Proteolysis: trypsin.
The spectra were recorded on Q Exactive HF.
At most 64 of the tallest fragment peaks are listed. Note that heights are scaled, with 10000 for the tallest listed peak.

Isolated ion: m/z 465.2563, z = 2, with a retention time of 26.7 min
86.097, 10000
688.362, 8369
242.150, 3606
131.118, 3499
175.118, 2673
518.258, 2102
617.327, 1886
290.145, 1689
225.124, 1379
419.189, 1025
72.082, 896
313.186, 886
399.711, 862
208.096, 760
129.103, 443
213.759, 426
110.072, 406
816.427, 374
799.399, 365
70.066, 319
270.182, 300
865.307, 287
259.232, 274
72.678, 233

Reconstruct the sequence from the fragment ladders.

Precursor: m/z 465.2563; charge: 2+; neutral mass: 928.498 Da.

y series, read from the C-terminus, beginning at water plus a proton (19.018):
y1 175.118: +156.100 = R
y2 290.145: +115.027 = D
y3 419.189: +129.044 = E
y4 518.258: +99.069 = V
y5 617.327: +99.069 = V
y6 688.362: +71.035 = A
y7 816.427: +128.065 = Q
Gap between the last y ion and the whole peptide (MH+): 113.08 = L/I

We read the b series from the N-terminus, starting from a proton (1.007):
b2 242.150: +241.143 = perhaps L/I + Q (order unknown)
b3 313.186: +71.036 = A

The peptide assignment is IQAVVEDR, for which the calculated mass is 928.498 Da. The masses do not tell L from I, so that choice is not read from the ladders.

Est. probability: 99%
Interpreted peaks:
m/z 72.08: Imm-V
m/z 86.10: Imm-L/I
m/z 175.12: y1+
m/z 225.12: b2-NH3+
m/z 242.15: b2+
m/z 270.18: internal AVV
m/z 290.15: y2+
m/z 313.19: b3+
m/z 399.71: y7-H2O++
m/z 419.19: y3+
m/z 518.26: y4+
m/z 617.33: y5+
m/z 688.36: y6+
m/z 799.40: y7-NH3+
m/z 816.43: y7+